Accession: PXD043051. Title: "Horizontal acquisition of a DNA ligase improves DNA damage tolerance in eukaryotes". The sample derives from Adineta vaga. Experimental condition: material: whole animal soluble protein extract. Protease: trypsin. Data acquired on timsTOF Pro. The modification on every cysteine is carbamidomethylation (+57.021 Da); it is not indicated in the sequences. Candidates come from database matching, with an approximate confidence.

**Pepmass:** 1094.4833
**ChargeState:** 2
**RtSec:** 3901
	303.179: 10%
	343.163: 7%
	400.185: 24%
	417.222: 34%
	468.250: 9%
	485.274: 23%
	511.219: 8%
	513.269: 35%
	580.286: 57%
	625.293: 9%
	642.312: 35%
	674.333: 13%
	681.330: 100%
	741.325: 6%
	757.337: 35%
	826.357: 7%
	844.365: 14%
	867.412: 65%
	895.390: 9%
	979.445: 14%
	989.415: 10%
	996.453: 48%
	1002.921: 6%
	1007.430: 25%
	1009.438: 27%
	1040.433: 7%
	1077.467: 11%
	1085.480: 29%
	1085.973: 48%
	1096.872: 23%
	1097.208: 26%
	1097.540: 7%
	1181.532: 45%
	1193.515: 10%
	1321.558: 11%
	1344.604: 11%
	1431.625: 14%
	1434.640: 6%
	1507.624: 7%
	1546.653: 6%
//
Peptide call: GLNDLEDSYGQEWTYNQR
Estimated confidence: firm, 99%
Competing matches: none found
Mods: none
Molecular formula: C94H134N26O35
Precursor mass error: +0.7 ppm
Intensity explained: 84%
Backbone bonds with an ion: 13 of 17
Observed mass: 2186.952 Da
Residues the ladder does not order: G1-L2, N3-D4, G10-Q11, Q17-R18
Fragment assignments: 303.179 y2, 343.163 int LND, 400.185 b4, 417.222 y3, 485.274 a5, 513.269 b5, 580.286 y4, 625.293 b6-NH3, 642.312 b6, 681.330 y5, 757.337 b7, 826.357 b8-H2O, 844.365 b8, 867.412 y6, 979.445 y7-NH3, 989.415 b9-H2O, 996.453 y7, 1007.430 b9, 1009.438 y16^2, 1085.480 parent-H2O^2, 1085.973 parent-NH3^2, 1181.532 y9, 1321.558 b12, 1344.604 y10, 1431.625 y11, 1507.624 b13, 1546.653 y12